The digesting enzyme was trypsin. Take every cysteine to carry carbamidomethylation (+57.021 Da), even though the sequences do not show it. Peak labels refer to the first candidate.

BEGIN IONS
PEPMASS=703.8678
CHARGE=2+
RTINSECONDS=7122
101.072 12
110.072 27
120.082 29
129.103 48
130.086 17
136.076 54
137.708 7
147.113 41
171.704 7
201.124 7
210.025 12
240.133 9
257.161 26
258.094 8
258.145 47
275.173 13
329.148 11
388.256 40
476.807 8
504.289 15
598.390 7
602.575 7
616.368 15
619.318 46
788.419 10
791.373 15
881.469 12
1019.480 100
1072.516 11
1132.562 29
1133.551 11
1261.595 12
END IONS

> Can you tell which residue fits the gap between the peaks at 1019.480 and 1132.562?
The difference is 113.082, which corresponds to leucine or isoleucine (L/I), residue mass 113.084.

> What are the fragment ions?
147.113: y1 +K, 275.173: y2 +Q, 388.256: y3 +I, 616.368: y5 +LD, 788.419: y7 +GD, 504.289: b4, 619.318: b5 +D, 791.373: b7 +GD, 1019.480: b9 +LD, 1132.562: b10 +I, 129.103: y1-H2O, 130.086: y1-NH3, 257.161: y2-H2O, 258.145: y2-NH3, 101.072: imm(Q), 120.082: imm(F)

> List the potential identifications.
RSFIDGDLDIQK
Match confidence: confident
Alternatives: nothing close

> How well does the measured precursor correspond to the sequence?
By calculation the m/z is 703.8673, which means an error of +0.6 ppm.